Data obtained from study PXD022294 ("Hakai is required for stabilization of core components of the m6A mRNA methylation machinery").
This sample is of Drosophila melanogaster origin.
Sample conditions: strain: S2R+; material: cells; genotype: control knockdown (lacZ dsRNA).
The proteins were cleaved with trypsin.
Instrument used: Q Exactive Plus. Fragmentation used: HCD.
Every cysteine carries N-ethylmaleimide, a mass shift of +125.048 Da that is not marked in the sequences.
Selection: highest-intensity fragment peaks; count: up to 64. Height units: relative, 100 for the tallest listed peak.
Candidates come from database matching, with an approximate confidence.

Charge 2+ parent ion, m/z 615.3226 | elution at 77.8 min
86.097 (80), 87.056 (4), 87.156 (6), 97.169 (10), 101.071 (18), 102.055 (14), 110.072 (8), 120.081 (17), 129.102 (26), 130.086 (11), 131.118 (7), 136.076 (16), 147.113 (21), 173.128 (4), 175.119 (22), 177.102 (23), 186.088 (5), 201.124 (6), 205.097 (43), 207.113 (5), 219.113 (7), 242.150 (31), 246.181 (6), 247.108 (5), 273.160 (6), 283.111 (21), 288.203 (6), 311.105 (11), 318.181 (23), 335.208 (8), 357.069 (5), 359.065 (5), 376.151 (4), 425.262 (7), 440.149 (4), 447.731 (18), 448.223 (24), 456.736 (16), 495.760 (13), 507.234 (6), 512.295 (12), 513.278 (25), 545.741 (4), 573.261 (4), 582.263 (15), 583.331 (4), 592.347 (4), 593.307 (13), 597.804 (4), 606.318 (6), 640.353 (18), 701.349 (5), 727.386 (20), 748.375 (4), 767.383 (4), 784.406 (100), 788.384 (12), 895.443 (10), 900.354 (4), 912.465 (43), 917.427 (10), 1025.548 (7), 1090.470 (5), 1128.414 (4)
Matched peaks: y1 +R 175.12, y2 +L 288.20, y3 +H 425.26, y4 +S 512.30, y5 +A 583.33, y6 +G 640.35, y7 +S 727.39, y8 +G 784.41, y9 +Q 912.47, y9^2+ 456.74, y10 +L 1025.55, y10^2+ 513.28, b2 +GF 205.10, b3 +L 318.18, y8-NH3 767.38, y9-NH3 895.44, y9-H2O^2+ 447.73, y9-NH3^2+ 448.22, a2 177.10, prec-H2O^2+ 606.32, int QG 186.09, int LQ 242.15, immonium L/I 86.10, immonium Q 101.07, immonium H 110.07, immonium F 120.08
Match: GFLQGSGASHLR, probability 99%
Modifications: none | Formula: C53H84N18O16 | Calculated mass: 1228.6313 Da | Precursor error: -0.5 ppm | Explained intensity: 65% | From protein: Uncharacterized protein, isoform A (Dmel\CG8001, Q9W091) | Species: Drosophila melanogaster | Measured neutral mass: 1228.631 Da | Order not shown by the fragments: G1-F2
Looks chimeric with: M[Oxidation]YESYEYVK [z=2] - y1 147.11, y2 246.18, b2 311.11, b3 440.15, y5 701.35, y6 788.38, y7 917.43